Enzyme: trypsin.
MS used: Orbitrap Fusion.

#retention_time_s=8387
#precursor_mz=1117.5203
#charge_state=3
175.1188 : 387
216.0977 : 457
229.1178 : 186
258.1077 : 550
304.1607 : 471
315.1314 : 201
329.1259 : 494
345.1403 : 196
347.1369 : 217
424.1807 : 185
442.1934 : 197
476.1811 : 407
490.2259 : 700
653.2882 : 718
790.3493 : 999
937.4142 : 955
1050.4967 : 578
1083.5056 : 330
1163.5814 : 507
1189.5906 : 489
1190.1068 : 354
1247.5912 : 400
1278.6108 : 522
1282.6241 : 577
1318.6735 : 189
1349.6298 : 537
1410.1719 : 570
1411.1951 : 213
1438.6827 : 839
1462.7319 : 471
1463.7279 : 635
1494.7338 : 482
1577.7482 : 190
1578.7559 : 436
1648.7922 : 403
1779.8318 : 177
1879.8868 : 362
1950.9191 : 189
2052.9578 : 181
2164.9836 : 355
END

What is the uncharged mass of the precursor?
Computed: 3349.539 Da. Method: (m/z − 1.00728) × 3.

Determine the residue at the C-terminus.
It is arginine (R).

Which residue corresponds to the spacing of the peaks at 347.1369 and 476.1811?
The match is glutamate (E): gap 129.0442, residue mass 129.0426.

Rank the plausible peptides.
* MSQEGPSAADLVNTATEADLADILFHYGEER: near certain

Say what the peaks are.
175.12  y1
304.16  y2
490.23  y4
653.29  y5
790.35  y6
937.41  y7
1050.50  y8
1163.58  y9
1278.61  y10
1349.63  y11
1462.73  y12
1577.75  y13
1648.79  y14
2164.98  y19
347.14  b3
476.18  b4
329.13  b3-H2O
216.10  int(SQ)
229.12  int(DL)
258.11  int(QE)
315.13  int(QEG)
345.14  int(SQE)
442.19  int(PSAAD)
1463.73  y12 isotope

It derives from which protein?
Ribosomal RNA small subunit methyltransferase H (rsmH, Q5LU79, Ruegeria pomeroyi), residues 128 to 158.